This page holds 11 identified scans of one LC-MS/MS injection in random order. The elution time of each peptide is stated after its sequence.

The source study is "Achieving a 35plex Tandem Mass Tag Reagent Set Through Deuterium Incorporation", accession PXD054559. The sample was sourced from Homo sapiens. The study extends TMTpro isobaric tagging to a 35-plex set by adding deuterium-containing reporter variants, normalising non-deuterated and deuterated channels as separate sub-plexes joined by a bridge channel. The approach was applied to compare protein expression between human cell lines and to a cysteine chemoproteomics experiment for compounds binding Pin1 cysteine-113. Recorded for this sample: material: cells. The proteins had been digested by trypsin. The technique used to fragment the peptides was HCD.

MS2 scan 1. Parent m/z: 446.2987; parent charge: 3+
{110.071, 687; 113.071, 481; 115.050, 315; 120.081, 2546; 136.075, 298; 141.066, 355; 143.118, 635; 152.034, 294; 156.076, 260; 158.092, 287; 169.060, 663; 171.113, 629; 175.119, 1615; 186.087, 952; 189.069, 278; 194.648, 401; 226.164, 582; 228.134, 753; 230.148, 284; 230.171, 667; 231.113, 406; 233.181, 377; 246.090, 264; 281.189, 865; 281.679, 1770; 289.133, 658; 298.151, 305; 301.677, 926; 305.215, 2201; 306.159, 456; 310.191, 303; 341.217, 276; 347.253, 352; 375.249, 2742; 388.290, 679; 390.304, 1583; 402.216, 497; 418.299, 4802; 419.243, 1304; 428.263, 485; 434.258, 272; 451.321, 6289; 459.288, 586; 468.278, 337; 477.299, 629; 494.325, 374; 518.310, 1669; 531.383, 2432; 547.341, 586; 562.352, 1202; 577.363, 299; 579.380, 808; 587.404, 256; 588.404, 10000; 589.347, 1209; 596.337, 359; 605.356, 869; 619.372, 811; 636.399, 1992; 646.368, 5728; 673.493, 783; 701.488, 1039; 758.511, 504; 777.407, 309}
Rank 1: [+304.2071]-LLGLGQK[+304.2071], 98%
Ions assigned:
| m/z | ion |
|---|---|
| 143.118 | internal LG-CO |
| 158.092 | internal GQ-CO |
| 171.113 | internal LG |
| 186.087 | internal GQ |
| 226.164 | y(1) 2+ |
| 228.134 | internal GLG |
| 281.679 | y(2)-NH3 2+ |
| 305.215 | intact tag |
| 310.191 | y(3)-NH3 2+ |
| 341.217 | internal LGLG |
| 375.249 | y(4) 2+ |
| 390.304 | a(1) |
| 418.299 | b(1) |
| 451.321 | y(1) |
| 531.383 | b(2) |
| 562.352 | y(2)-NH3 |
| 579.380 | y(2) |
| 588.404 | b(3) |
| 619.372 | y(3)-NH3 |
| 636.399 | y(3) |
| 673.493 | a(4) |
| 701.488 | b(4) |
| 758.511 | b(5) |
Retention time: 58.0 min

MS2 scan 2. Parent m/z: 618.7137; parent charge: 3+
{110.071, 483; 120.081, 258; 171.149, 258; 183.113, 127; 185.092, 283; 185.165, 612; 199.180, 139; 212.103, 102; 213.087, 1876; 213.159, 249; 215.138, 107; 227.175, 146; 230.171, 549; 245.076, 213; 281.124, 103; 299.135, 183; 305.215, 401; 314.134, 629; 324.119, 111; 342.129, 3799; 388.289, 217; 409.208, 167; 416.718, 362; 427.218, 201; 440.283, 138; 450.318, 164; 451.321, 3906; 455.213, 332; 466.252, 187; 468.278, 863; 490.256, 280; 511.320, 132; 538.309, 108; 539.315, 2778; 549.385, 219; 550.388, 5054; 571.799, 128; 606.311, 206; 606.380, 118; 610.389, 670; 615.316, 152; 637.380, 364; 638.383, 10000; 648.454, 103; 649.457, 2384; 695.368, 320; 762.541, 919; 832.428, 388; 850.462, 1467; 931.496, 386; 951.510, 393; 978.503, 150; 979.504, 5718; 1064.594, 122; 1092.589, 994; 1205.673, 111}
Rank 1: [+304.2071]-YAVPDEILVVK[+304.2071], 99%
Ions assigned:
| m/z | ion |
|---|---|
| 185.092 | internal PD-CO |
| 185.165 | internal LV-CO |
| 199.180 | internal IL-CO |
| 213.087 | internal PD |
| 213.159 | internal LV |
| 227.175 | internal IL |
| 245.076 | internal DE |
| 305.215 | intact tag |
| 324.119 | internal PDE-H2O |
| 342.129 | internal PDE |
| 440.283 | a(1) |
| 451.321 | y(1) |
| 455.213 | internal PDEI |
| 468.278 | b(1) |
| 511.320 | a(2) |
| 539.315 | b(2) |
| 550.388 | y(2) |
| 610.389 | a(3) |
| 638.383 | b(3) |
| 649.457 | y(3) |
| 762.541 | y(4) |
| 850.462 | b(5) |
| 951.510 | a(6) |
| 979.504 | b(6) |
| 1064.594 | a(7) |
| 1092.589 | b(7) |
| 1205.673 | b(8) |
Retention time: 81.0 min

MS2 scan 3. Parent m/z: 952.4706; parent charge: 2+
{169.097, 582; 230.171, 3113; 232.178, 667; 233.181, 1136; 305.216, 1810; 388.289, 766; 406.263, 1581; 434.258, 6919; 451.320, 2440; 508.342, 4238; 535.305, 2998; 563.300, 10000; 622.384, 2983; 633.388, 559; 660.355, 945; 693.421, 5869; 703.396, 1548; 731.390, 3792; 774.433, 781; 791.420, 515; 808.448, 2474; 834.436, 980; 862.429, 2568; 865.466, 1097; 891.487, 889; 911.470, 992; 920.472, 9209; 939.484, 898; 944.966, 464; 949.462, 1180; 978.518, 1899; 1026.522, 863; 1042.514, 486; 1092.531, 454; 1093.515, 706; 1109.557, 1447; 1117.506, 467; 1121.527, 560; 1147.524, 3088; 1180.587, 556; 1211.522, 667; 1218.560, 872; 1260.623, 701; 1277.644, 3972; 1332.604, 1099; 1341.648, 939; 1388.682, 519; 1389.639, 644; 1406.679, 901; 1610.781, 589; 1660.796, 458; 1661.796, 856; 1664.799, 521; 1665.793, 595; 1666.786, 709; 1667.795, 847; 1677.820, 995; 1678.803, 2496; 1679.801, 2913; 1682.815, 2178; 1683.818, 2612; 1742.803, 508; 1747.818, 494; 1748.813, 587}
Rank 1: [+304.2071]-EEPAMSM[+15.9949]DANGK[+304.2071], 95%
Ions assigned:
| m/z | ion |
|---|---|
| 169.097 | internal PA |
| 305.216 | intact tag |
| 406.263 | a(1) |
| 434.258 | b(1) |
| 451.320 | y(1) |
| 508.342 | y(2) |
| 535.305 | a(2) |
| 563.300 | b(2) |
| 622.384 | y(3) |
| 660.355 | b(3) |
| 693.421 | y(4) |
| 703.396 | a(4) |
| 731.390 | b(4) |
| 791.420 | y(5)-NH3 |
| 808.448 | y(5) |
| 834.436 | a(5) |
| 862.429 | b(5) |
| 891.487 | y(6)-CH4SO |
| 920.472 | precursor-CH4SO 2+ |
| 949.462 | b(6) |
| 978.518 | y(7)-CH4SO |
| 1042.514 | y(7) |
| 1109.557 | y(8)-CH4SO |
| 1147.524 | b(8)-CH4SO |
| 1211.522 | b(8) |
| 1218.560 | b(9)-CH4SO |
| 1277.644 | y(10)-CH4SO |
| 1332.604 | b(10)-CH4SO |
| 1341.648 | y(10) |
Retention time: 19.0 min

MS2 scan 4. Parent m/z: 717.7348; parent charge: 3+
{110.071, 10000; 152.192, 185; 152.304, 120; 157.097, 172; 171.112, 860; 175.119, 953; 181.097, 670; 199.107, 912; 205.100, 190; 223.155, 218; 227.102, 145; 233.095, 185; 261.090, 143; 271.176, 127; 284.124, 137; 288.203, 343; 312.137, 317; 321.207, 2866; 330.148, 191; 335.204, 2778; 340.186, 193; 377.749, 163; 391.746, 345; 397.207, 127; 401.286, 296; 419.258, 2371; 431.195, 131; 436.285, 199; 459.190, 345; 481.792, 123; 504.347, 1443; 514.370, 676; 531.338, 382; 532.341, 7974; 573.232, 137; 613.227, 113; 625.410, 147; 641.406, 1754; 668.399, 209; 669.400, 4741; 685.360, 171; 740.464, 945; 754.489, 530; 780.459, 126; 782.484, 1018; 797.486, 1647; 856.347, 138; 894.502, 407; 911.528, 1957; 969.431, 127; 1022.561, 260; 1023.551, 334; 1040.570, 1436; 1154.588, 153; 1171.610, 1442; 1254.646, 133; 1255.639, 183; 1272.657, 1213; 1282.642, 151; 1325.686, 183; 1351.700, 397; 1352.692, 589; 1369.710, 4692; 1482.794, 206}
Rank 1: [+304.2071]-NLHIPTMENGPELILR, 99%
Ions assigned:
| m/z | ion |
|---|---|
| 110.071 | immonium H |
| 171.112 | internal PT-CO |
| 175.119 | y(1) |
| 181.097 | internal PT-H2O |
| 199.107 | internal PT |
| 205.100 | internal TM-CO |
| 227.102 | internal PE |
| 233.095 | internal TM |
| 261.090 | internal ME |
| 271.176 | y(2)-NH3 |
| 284.124 | internal GPE |
| 288.203 | y(2) |
| 312.137 | internal PTM-H2O |
| 330.148 | internal PTM |
| 335.204 | b(3) 2+ |
| 340.186 | internal PEL |
| 391.746 | b(4) 2+ |
| 397.207 | internal GPEL |
| 401.286 | y(3) |
| 419.258 | b(1) |
| 459.190 | internal PTME |
| 481.792 | b(6)-H2O 2+ |
| 504.347 | a(2) |
| 514.370 | y(4) |
| 532.341 | b(2) |
| 573.232 | internal PTMEN |
| 641.406 | a(3) |
| 669.400 | b(3) |
| 685.360 | y(12) 2+ |
| 740.464 | y(6) |
| 754.489 | a(4) |
| 780.459 | y(7)-NH3 |
| 782.484 | b(4) |
| 797.486 | y(7) |
| 894.502 | y(8)-NH3 |
| 911.528 | y(8) |
| 1022.561 | y(9)-H2O |
| 1023.551 | y(9)-NH3 |
| 1040.570 | y(9) |
| 1154.588 | y(10)-NH3 |
| 1171.610 | y(10) |
| 1254.646 | y(11)-H2O |
| 1255.639 | y(11)-NH3 |
| 1272.657 | y(11) |
| 1351.700 | y(12)-H2O |
| 1352.692 | y(12)-NH3 |
| 1369.710 | y(12) |
| 1482.794 | y(13) |
Retention time: 77.0 min

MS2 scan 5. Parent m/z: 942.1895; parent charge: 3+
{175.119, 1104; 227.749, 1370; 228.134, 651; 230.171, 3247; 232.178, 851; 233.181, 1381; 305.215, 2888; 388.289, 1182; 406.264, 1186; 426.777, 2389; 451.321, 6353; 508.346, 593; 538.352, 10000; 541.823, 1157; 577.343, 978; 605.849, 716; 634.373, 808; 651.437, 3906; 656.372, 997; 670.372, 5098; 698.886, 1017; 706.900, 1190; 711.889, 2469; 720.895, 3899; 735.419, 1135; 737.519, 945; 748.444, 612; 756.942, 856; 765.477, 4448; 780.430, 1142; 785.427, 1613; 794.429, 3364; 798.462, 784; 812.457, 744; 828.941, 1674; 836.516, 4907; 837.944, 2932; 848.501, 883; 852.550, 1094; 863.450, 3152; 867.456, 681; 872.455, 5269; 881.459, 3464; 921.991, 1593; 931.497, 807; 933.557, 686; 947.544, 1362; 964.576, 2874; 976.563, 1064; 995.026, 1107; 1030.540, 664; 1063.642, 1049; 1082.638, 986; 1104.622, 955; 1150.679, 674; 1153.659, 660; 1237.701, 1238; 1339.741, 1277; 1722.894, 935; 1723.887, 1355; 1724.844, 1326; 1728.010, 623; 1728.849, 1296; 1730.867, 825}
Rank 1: [+304.2071]-K[+304.2071]DTEAGETFSSVQANLSK[+304.2071], 99%
Ions assigned:
| m/z | ion |
|---|---|
| 228.134 | internal VQ |
| 305.215 | intact tag |
| 426.777 | b(2) 2+ |
| 451.321 | y(1) |
| 538.352 | y(2) |
| 541.823 | b(4) 2+ |
| 577.343 | b(5) 2+ |
| 605.849 | b(6) 2+ |
| 651.437 | y(3) |
| 670.372 | b(7) 2+ |
| 711.889 | b(8)-H2O 2+ |
| 720.895 | b(8) 2+ |
| 737.519 | b(1) |
| 748.444 | y(4)-NH3 |
| 765.477 | y(4) |
| 785.427 | b(9)-H2O 2+ |
| 794.429 | b(9) 2+ |
| 828.941 | b(10)-H2O 2+ |
| 836.516 | y(5) |
| 837.944 | b(10) 2+ |
| 852.550 | b(2) |
| 863.450 | y(14)-NH3 2+ |
| 872.455 | b(11)-H2O 2+ |
| 881.459 | b(11) 2+ |
| 921.991 | b(12)-H2O 2+ |
| 947.544 | y(6)-NH3 |
| 964.576 | y(6) |
| 995.026 | b(13) 2+ |
| 1030.540 | b(14) 2+ |
| 1063.642 | y(7) |
| 1082.638 | b(4) |
| 1150.679 | y(8) |
| 1153.659 | b(5) |
| 1237.701 | y(9) |
| 1339.741 | b(7) |
Retention time: 52.1 min

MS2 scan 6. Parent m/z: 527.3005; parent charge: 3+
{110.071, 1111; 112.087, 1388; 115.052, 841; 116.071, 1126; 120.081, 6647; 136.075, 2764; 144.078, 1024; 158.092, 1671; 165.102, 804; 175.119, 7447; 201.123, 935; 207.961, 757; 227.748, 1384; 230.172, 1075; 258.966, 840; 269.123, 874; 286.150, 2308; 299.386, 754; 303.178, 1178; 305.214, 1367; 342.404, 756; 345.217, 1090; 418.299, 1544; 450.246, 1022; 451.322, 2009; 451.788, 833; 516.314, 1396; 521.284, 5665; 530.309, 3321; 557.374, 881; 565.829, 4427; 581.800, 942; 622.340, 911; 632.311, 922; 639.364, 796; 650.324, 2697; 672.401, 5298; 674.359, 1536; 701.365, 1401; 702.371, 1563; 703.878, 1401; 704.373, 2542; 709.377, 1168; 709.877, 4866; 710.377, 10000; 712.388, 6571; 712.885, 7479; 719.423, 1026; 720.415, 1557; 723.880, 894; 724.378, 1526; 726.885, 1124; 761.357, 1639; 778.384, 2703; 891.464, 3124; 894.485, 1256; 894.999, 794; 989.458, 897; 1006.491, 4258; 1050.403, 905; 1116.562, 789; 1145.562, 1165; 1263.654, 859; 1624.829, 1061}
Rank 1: [+304.2071]-LRDLQEAFQR, 99%
Ions assigned:
| m/z | ion |
|---|---|
| 112.087 | immonium R-NH3 |
| 120.081 | immonium F |
| 158.092 | y(1)-NH3 |
| 175.119 | y(1) |
| 286.150 | y(2)-NH3 |
| 303.178 | y(2) |
| 305.214 | intact tag |
| 345.217 | b(3) 2+ |
| 418.299 | b(1) |
| 450.246 | y(3) |
| 521.284 | y(4) |
| 530.309 | b(6) 2+ |
| 557.374 | b(2)-NH3 |
| 565.829 | b(7) 2+ |
| 581.800 | y(9) 2+ |
| 632.311 | y(5)-H2O |
| 639.364 | b(8) 2+ |
| 650.324 | y(5) |
| 672.401 | b(3)-NH3 |
| 761.357 | y(6)-NH3 |
| 778.384 | y(6) |
| 891.464 | y(7) |
| 1006.491 | y(8) |
| 1145.562 | y(9)-NH3 |
Retention time: 48.8 min

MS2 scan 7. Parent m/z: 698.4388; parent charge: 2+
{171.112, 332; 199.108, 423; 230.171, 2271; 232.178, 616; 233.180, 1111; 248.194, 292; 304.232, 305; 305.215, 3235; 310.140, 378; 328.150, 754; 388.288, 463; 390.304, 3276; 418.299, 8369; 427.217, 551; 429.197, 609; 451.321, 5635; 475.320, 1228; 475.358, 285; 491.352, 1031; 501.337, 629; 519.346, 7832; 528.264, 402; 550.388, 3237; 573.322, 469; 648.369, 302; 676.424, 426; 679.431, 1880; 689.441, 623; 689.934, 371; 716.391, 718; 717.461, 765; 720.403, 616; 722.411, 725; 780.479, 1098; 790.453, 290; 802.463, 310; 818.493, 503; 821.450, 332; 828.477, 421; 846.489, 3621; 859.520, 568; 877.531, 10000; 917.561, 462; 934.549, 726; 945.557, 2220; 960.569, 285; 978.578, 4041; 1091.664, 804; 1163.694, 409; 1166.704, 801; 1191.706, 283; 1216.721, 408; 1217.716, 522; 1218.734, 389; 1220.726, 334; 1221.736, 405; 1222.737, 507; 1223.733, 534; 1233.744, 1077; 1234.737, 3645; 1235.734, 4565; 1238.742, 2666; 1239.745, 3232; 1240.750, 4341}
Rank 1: [+304.2071]-LTPTEVK[+304.2071], 99%
Ions assigned:
| m/z | ion |
|---|---|
| 171.112 | internal TP-CO |
| 199.108 | internal TP |
| 305.215 | intact tag |
| 310.140 | internal PTE-H2O |
| 328.150 | internal PTE |
| 390.304 | a(1) |
| 418.299 | b(1) |
| 427.217 | internal PTEV |
| 429.197 | internal TPTE |
| 451.321 | y(1) |
| 491.352 | a(2) |
| 501.337 | b(2)-H2O |
| 519.346 | b(2) |
| 550.388 | y(2) |
| 679.431 | y(3) |
| 780.479 | y(4) |
| 818.493 | a(5) |
| 828.477 | b(5)-H2O |
| 846.489 | b(5) |
| 859.520 | y(5)-H2O |
| 877.531 | y(5) |
| 917.561 | a(6) |
| 945.557 | b(6) |
| 960.569 | y(6)-H2O |
| 978.578 | y(6) |
Retention time: 36.2 min

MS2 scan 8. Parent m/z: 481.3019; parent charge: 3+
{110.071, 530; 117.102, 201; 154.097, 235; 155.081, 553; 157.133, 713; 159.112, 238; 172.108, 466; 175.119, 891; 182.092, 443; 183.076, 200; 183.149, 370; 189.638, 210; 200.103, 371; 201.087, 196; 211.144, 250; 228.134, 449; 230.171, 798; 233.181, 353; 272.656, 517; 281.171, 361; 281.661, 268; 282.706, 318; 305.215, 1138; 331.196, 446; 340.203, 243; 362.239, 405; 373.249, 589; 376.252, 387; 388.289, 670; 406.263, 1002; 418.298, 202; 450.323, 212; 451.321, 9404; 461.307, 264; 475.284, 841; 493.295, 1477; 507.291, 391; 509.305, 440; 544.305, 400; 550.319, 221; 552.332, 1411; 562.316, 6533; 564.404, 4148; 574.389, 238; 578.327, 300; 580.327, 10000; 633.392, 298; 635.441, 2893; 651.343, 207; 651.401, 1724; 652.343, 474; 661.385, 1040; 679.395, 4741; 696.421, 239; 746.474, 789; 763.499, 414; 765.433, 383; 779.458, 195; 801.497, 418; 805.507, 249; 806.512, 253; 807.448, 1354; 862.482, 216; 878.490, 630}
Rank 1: [+304.2071]-TSSVQALK[+304.2071], 99%
Ions assigned:
| m/z | ion |
|---|---|
| 172.108 | internal QA-CO |
| 200.103 | internal QA |
| 228.134 | internal VQ |
| 282.706 | y(2) 2+ |
| 305.215 | intact tag |
| 406.263 | b(1) |
| 451.321 | y(1) |
| 475.284 | b(2)-H2O |
| 493.295 | b(2) |
| 552.332 | a(3) |
| 562.316 | b(3)-H2O |
| 564.404 | y(2) |
| 580.327 | b(3) |
| 635.441 | y(3) |
| 651.401 | a(4) |
| 661.385 | b(4)-H2O |
| 679.395 | b(4) |
| 746.474 | y(4)-NH3 |
| 763.499 | y(4) |
| 779.458 | a(5) |
| 807.448 | b(5) |
| 878.490 | b(6) |
Retention time: 29.2 min

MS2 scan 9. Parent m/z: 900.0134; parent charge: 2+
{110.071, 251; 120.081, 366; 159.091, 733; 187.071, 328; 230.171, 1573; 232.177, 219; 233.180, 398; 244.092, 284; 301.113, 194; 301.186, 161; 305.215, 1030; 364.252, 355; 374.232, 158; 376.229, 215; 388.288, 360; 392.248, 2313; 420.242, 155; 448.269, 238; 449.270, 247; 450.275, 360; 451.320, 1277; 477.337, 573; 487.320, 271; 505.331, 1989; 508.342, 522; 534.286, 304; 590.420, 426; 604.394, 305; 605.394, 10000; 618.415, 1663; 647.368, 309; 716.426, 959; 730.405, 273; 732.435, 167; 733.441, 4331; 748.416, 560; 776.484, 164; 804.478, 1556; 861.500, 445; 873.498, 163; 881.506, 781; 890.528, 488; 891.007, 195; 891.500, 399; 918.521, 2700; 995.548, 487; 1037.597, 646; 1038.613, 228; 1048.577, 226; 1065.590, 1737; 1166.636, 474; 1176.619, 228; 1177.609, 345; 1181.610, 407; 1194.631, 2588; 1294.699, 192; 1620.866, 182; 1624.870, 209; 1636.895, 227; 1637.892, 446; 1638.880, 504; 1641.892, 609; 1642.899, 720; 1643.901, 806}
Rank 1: [+304.2071]-SLLDANFEPGK[+304.2071], 99%
Ions assigned:
| m/z | ion |
|---|---|
| 120.081 | immonium F |
| 187.071 | internal DA |
| 301.113 | internal DAN |
| 305.215 | intact tag |
| 364.252 | a(1) |
| 392.248 | b(1) |
| 451.320 | y(1) |
| 477.337 | a(2) |
| 487.320 | b(2)-H2O |
| 505.331 | b(2) |
| 508.342 | y(2) |
| 590.420 | a(3) |
| 605.394 | y(3) |
| 618.415 | b(3) |
| 716.426 | y(4)-H2O |
| 733.441 | b(4) |
| 776.484 | a(5) |
| 804.478 | b(5) |
| 881.506 | y(5) |
| 890.528 | a(6) |
| 891.007 | precursor-H2O 2+ |
| 891.500 | precursor-NH3 2+ |
| 918.521 | b(6) |
| 995.548 | y(6) |
| 1037.597 | a(7) |
| 1065.590 | b(7) |
| 1166.636 | a(8) |
| 1176.619 | b(8)-H2O |
| 1177.609 | b(8)-NH3 |
| 1181.610 | y(8) |
| 1194.631 | b(8) |
| 1294.699 | y(9) |
Retention time: 64.0 min

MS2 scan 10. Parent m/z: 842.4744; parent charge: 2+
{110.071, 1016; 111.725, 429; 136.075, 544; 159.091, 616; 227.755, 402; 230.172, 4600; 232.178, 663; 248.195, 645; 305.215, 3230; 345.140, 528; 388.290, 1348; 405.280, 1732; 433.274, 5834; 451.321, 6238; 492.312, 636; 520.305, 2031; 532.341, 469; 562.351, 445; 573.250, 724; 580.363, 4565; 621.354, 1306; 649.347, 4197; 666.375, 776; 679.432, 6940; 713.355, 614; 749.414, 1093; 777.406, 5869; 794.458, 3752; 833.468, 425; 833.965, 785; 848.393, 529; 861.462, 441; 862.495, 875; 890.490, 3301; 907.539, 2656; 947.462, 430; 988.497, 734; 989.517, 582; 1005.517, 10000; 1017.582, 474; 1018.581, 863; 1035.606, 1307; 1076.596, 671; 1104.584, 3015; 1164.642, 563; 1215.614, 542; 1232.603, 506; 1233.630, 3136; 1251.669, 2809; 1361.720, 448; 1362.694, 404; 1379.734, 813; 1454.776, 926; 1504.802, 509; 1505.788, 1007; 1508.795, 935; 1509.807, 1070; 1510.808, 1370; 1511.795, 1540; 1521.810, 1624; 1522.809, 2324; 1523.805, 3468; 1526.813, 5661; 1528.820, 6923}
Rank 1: [+304.2071]-QSEQLDVEK[+304.2071], 99%
Ions assigned:
| m/z | ion |
|---|---|
| 305.215 | intact tag |
| 345.140 | internal SEQ |
| 405.280 | a(1) |
| 433.274 | b(1) |
| 451.321 | y(1) |
| 492.312 | a(2) |
| 520.305 | b(2) |
| 562.351 | y(2)-H2O |
| 580.363 | y(2) |
| 621.354 | a(3) |
| 649.347 | b(3) |
| 679.432 | y(3) |
| 749.414 | a(4) |
| 777.406 | b(4) |
| 794.458 | y(4) |
| 833.468 | precursor-H2O 2+ |
| 833.965 | precursor-NH3 2+ |
| 862.495 | a(5) |
| 890.490 | b(5) |
| 907.539 | y(5) |
| 988.497 | b(6)-NH3 |
| 1005.517 | b(6) |
| 1017.582 | y(6)-H2O |
| 1018.581 | y(6)-NH3 |
| 1035.606 | y(6) |
| 1076.596 | a(7) |
| 1104.584 | b(7) |
| 1164.642 | y(7) |
| 1215.614 | b(8)-H2O |
| 1233.630 | b(8) |
| 1251.669 | y(8) |
Retention time: 26.4 min

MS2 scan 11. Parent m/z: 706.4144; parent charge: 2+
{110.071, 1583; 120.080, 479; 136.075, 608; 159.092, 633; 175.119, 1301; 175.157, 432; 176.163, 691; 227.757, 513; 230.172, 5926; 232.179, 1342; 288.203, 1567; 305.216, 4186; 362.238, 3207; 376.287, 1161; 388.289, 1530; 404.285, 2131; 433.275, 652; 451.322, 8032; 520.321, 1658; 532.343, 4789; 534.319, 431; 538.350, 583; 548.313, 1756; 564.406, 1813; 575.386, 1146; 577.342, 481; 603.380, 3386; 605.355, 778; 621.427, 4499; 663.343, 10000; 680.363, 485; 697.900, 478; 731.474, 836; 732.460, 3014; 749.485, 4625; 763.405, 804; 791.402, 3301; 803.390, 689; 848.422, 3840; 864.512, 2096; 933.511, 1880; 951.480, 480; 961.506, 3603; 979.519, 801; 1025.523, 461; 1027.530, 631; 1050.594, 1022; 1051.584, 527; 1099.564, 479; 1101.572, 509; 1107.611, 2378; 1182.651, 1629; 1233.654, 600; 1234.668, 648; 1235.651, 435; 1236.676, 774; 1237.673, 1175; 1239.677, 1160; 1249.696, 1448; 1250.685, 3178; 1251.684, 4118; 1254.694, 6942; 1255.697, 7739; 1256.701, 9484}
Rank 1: [+304.2071]-GWDQGLK[+304.2071], 99%
Ions assigned:
| m/z | ion |
|---|---|
| 159.092 | immonium W |
| 305.216 | intact tag |
| 362.238 | b(1) |
| 451.322 | y(1) |
| 520.321 | a(2) |
| 548.313 | b(2) |
| 564.406 | y(2) |
| 621.427 | y(3) |
| 663.343 | b(3) |
| 697.900 | precursor-NH3 2+ |
| 731.474 | y(4)-H2O |
| 732.460 | y(4)-NH3 |
| 749.485 | y(4) |
| 763.405 | a(4) |
| 791.402 | b(4) |
| 848.422 | b(5) |
| 864.512 | y(5) |
| 933.511 | a(6) |
| 961.506 | b(6) |
| 1050.594 | y(6) |
Retention time: 39.9 min